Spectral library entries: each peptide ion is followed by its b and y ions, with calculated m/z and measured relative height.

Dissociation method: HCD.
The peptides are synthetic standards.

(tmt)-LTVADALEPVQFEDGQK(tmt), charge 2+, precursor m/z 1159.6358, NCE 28
343.254=14 (b(1)+)
376.276=15 (y(1)+)
444.302=16 (b(2)+)
543.370=24 (b(3)+)
561.356=61 (y(3)+)
614.407=23 (b(4)+)
676.383=12 (y(4)+)
729.434=71 (b(5)+)
800.472=30 (b(6)+)
805.425=8 (y(5)+)
913.556=40 (b(7)+)
952.494=12 (y(6)+)
1042.598=100 (b(8)+)
1080.552=11 (y(7)+)
1179.621=3 (y(8)+)
1238.719=9 (b(10)+)
1276.673=94 (y(9)+)
1366.778=6 (b(11)+)
1405.716=27 (y(10)+)
1513.846=4 (b(12)+)
1518.800=11 (y(11)+)
1589.837=25 (y(12)+)
1757.916=12 (b(14)+)
1775.901=5 (y(14)+)

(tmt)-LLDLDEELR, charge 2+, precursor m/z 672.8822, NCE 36
175.119=62 (y(1)+)
288.203=100 (y(2)+)
343.254=46 (b(1)+)
417.246=24 (y(3)+)
456.338=23 (b(2)+)
546.288=100 (y(4)+)
571.365=96 (b(3)+)
661.315=8 (y(5)+)
684.449=21 (b(4)+)
774.399=77 (y(6)+)
799.476=91 (b(5)+)
889.426=20 (y(7)+)
928.519=45 (b(6)+)
1002.510=37 (y(8)+)
1057.562=61 (b(7)+)
1170.646=16 (b(8)+)

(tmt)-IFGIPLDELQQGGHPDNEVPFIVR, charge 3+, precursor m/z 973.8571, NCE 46
175.119=26 (y(1)+)
274.187=5 (y(2)+)
343.254=39 (b(1)+)
387.271=3 (y(3)+)
490.323=28 (b(2)+)
534.340=2 (y(4)+)
547.344=100 (b(3)+)
631.393=21 (y(5)+)
660.428=66 (b(4)+)
730.461=13 (y(6)+)
757.481=1 (b(5)+)
859.504=2 (y(7)+)
870.565=2 (b(6)+)
973.547=15 (y(8)+)
985.592=9 (b(7)+)
1088.573=3 (y(9)+)
1114.635=5 (b(8)+)
1185.626=13 (y(10)+)
1436.728=1 (y(13)+)

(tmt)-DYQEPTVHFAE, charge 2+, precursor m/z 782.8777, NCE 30
148.060=3 (y(1)+)
345.197=10 (b(1)+)
366.166=4 (y(3)+)
503.225=28 (y(4)+)
508.260=7 (b(2)+)
600.298=100 (b(8)++)
602.293=2 (y(5)+)
636.319=14 (b(3)+)
673.833=33 (b(9)++)
709.351=22 (b(10)++)
765.362=56 (b(4)+)
800.394=5 (y(7)+)
862.414=5 (b(5)+)
963.462=35 (b(6)+)
1062.531=63 (b(7)+)
1199.589=3 (b(8)+)
1220.558=2 (y(10)+)

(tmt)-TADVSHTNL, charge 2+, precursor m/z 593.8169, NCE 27
246.145=7 (y(2)+)
331.218=2 (b(1)+)
347.193=14 (y(3)+)
420.724=50 (b(6)++)
471.248=100 (b(7)++)
484.251=12 (y(4)+)
517.282=27 (b(3)+)
528.270=79 (b(8)++)
616.350=10 (b(4)+)
670.352=9 (y(6)+)
703.382=39 (b(5)+)
840.441=24 (b(6)+)
941.489=5 (b(7)+)

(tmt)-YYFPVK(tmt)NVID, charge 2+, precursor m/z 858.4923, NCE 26
393.234=13 (b(1)+)
556.297=18 (b(2)+)
628.876=12 (b(6)++)
685.897=17 (b(7)++)
703.365=29 (b(3)+)
735.431=58 (b(8)++)
791.974=100 (b(9)++)
817.498=7 (y(5)+)
899.486=6 (b(5)+)
916.567=1 (y(6)+)
1013.619=39 (y(7)+)
1160.688=15 (y(8)+)
1323.751=18 (y(9)+)

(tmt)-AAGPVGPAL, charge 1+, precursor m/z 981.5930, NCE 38
203.139=3 (y(2)+)
300.192=19 (y(3)+)
301.207=64 (b(1)+)
357.213=17 (y(4)+)
372.244=60 (b(2)+)
429.266=100 (b(3)+)
456.282=1 (y(5)+)
526.319=20 (b(4)+)
553.334=6 (y(6)+)
610.356=3 (y(7)+)
625.387=36 (b(5)+)
682.409=26 (b(6)+)
779.461=1 (b(7)+)
850.498=4 (b(8)+)

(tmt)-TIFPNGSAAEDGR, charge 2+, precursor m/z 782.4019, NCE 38
175.119=17 (y(1)+)
232.140=100 (y(2)+)
331.218=58 (b(1)+)
347.167=17 (y(3)+)
444.302=46 (b(2)+)
476.210=5 (y(4)+)
487.220=2 (y(10)++)
547.247=3 (y(5)+)
591.370=42 (b(3)+)
618.284=3 (y(6)+)
705.316=2 (y(7)+)
762.338=6 (y(8)+)
802.466=5 (b(5)+)
859.488=3 (b(6)+)
876.381=3 (y(9)+)
946.520=5 (b(7)+)
973.433=37 (y(10)+)
1017.557=4 (b(8)+)
1088.594=3 (b(9)+)
1120.502=15 (y(11)+)
1217.636=2 (b(10)+)
1233.586=7 (y(12)+)
1332.663=5 (b(11)+)

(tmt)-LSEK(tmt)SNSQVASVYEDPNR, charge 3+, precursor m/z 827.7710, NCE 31
175.119=7 (y(1)+)
343.254=4 (b(1)+)
386.215=100 (y(3)+)
458.797=2 (b(4)++)
501.242=5 (y(4)+)
502.313=2 (b(5)++)
559.329=8 (b(3)+)
602.851=5 (b(7)++)
630.284=2 (y(5)+)
666.880=22 (b(8)++)
716.414=22 (b(9)++)
751.933=19 (b(10)++)
793.348=5 (y(6)+)
795.449=18 (b(11)++)
844.983=10 (b(12)++)
892.416=2 (y(7)+)
926.514=6 (b(13)++)
961.992=2 (y(15)++)
979.448=7 (y(8)+)
991.036=9 (b(14)++)
1026.513=1 (y(16)++)
1048.549=84 (b(15)++)
1050.485=10 (y(9)+)
1070.029=5 (y(17)++)
1149.553=5 (y(10)+)
1154.097=4 (b(17)++)
1277.612=2 (y(11)+)
1332.752=1 (b(8)+)
1364.644=2 (y(12)+)
1431.821=1 (b(9)+)

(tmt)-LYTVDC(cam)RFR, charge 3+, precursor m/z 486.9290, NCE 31
175.119=4 (y(1)+)
319.663=100 (y(4)++)
322.187=2 (y(2)+)
343.254=5 (b(1)+)
377.177=1 (y(5)++)
506.318=6 (b(2)+)
558.766=2 (y(8)++)
569.300=3 (b(7)++)
607.365=9 (b(3)+)
642.834=1 (b(8)++)
706.434=2 (b(4)+)
821.461=29 (b(5)+)

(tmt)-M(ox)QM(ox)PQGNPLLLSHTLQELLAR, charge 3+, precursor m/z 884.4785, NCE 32
175.119=23 (y(1)+)
246.156=10 (y(2)+)
359.240=7 (y(3)+)
377.206=3 (b(1)+)
472.324=17 (y(4)+)
505.264=7 (b(2)+)
540.812=27 (y(9)++)
584.328=27 (y(10)++)
601.367=13 (y(5)+)
640.870=17 (y(11)++)
652.300=60 (b(3)+)
697.412=17 (y(12)++)
729.425=20 (y(6)+)
802.480=40 (y(14)++)
877.411=10 (b(5)+)
905.463=7 (b(14)++)
934.432=7 (b(6)+)
943.557=90 (y(8)+)
1000.568=13 (y(18)++)
1048.475=70 (b(7)+)
1080.616=67 (y(9)+)
1090.556=7 (b(17)++)
1167.648=100 (y(10)+)
1258.612=3 (b(9)+)
1280.732=73 (y(11)+)
1371.696=7 (b(10)+)
1393.816=37 (y(12)+)
1506.900=3 (y(13)+)
1603.953=13 (y(14)+)

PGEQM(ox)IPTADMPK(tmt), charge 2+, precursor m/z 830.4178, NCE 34
155.081=9 (b(2)+)
284.124=32 (b(3)+)
376.276=25 (y(1)+)
412.183=39 (b(4)+)
473.328=100 (y(2)+)
494.770=3 (y(7)++)
559.218=39 (b(5)+)
604.369=49 (y(3)+)
672.302=17 (b(6)+)
719.396=11 (y(4)+)
790.433=11 (y(5)+)
891.481=8 (y(6)+)
988.534=84 (y(7)+)
1101.618=4 (y(8)+)
1505.754=1 (y(11)+)